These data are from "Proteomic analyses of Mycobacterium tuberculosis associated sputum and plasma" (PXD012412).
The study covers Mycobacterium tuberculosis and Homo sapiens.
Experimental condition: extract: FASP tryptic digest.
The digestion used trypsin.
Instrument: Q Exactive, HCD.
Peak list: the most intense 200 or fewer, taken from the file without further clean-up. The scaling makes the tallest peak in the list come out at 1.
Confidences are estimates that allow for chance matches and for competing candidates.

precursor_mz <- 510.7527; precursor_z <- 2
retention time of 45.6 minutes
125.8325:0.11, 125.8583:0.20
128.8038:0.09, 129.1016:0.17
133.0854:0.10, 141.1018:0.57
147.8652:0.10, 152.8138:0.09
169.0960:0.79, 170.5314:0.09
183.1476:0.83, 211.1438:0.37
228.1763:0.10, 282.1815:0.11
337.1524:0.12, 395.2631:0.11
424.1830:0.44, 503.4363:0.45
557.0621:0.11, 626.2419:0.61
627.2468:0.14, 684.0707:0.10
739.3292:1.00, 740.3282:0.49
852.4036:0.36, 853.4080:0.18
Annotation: 739.3292 (y7) | 183.1476 (internal-PI-CO) | 169.0960 (b2) | 626.2419 (y6) | 141.1018 (a2) | 740.3282 (y7 isotope) | 424.1830 (y4) | 211.1438 (internal-PI) | 852.4036 (y8) | 853.4080 (y8 isotope) | 129.1016 (y1-H2O) | 627.2468 (y6 isotope) | 337.1524 (y3) | 282.1815 (b3) | 395.2631 (b4)
Best candidate: APILSDSSCK
Conf.: near certain
Mods: none
Chemical formula: C42H73N11O16S
Bond coverage: 5 of 9
Protein: Serine protease 1 (PRSS1, P00760)
Position in protein: 163-172
Organism: Bos taurus
Observed mass: 1019.491 Da
Residues whose order the peaks leave open: A1-P2, S5-D6, S8-K10